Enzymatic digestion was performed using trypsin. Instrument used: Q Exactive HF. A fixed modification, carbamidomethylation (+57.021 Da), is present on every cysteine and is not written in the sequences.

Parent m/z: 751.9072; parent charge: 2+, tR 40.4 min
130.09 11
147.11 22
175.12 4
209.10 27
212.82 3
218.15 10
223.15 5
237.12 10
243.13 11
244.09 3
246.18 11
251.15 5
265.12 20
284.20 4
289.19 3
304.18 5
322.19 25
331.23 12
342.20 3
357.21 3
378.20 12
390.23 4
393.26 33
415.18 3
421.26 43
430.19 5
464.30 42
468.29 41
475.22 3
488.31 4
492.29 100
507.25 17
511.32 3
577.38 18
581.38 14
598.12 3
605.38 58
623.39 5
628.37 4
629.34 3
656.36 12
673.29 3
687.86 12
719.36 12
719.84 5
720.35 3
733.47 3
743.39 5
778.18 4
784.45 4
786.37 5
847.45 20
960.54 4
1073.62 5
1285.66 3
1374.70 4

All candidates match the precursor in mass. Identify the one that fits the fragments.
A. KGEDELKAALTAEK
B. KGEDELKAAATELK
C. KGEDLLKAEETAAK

Answer: C

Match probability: 99%
Matched peaks:
- y1-NH3, 130.09
- y1, 147.11
- y2, 218.15
- y3, 289.19
- y4, 390.23
- b4, 430.19
- a6, 628.37
- b6, 656.36
- y13²⁺, 687.86
- y7, 719.36
- prec-NH3²⁺, 743.39
- b7, 784.45
- y8, 847.45
- y9, 960.54
- y10, 1073.62
- b12, 1285.66
- y13, 1374.70